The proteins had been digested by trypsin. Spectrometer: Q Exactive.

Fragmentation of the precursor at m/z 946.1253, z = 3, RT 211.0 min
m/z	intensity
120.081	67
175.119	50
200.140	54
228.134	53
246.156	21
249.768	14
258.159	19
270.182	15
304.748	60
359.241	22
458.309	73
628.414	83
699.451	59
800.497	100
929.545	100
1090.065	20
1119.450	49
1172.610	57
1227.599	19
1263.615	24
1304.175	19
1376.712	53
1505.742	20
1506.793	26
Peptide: WVDGSTNTEELVEGFDQETAAVVLAR (0.90)
Modified residues: none | Theoretical neutral mass: 2835.3563 Da | Precursor mass error: -0.8 ppm | Matched intensity: 73% | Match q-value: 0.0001 | Residues the ladder does not order: W1-E10, L11-V12, G14-F15, D16-Q17, A21-V22
Fragment matches:
120.081	67	immonium F
175.119	50	y1
200.140	54	none
228.134	53	none
246.156	21	y2
249.768	14	none
258.159	19	a2
270.182	15	internal AVV
304.748	60	none
359.241	22	y3
458.309	73	y4
628.414	83	y6
699.451	59	y7
800.497	100	y8
929.545	100	y9
1090.065	20	none
1119.450	49	b10
1172.610	57	y11
1227.599	19	none
1263.615	24	none
1304.175	19	none
1376.712	53	y13
1505.742	20	y14
1506.793	26	none